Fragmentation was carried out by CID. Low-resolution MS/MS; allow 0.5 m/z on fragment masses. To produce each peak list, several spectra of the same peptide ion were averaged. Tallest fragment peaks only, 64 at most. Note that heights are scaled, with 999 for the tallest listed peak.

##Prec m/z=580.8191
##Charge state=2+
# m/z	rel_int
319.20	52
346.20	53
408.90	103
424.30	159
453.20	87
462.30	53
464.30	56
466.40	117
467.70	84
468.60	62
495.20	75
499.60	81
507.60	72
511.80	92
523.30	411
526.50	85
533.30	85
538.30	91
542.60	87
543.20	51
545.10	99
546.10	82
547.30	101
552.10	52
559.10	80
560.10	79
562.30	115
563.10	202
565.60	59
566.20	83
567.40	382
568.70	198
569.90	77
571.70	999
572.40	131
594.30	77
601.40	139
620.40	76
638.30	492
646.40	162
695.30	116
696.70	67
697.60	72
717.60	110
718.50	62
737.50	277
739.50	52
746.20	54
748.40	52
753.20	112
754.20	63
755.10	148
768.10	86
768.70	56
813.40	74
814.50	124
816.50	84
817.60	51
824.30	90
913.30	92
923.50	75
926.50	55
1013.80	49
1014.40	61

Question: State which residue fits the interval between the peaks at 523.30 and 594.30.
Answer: The gap is 71.00, which matches alanine (A), residue mass 71.04.

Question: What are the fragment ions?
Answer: y3 at 319.20 | y4 at 466.40 | y5 at 567.40 | y6 at 638.30 | y7 at 737.50 | b4 at 424.30 | b5 at 523.30 | b6 at 594.30 | b7 at 695.30 | b10 at 1014.40 | y6-H2O at 620.40 | prec-H2O++ at 571.70

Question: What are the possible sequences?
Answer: Q[Gln->pyro-Glu]LAQVATFATK
How sure: almost certain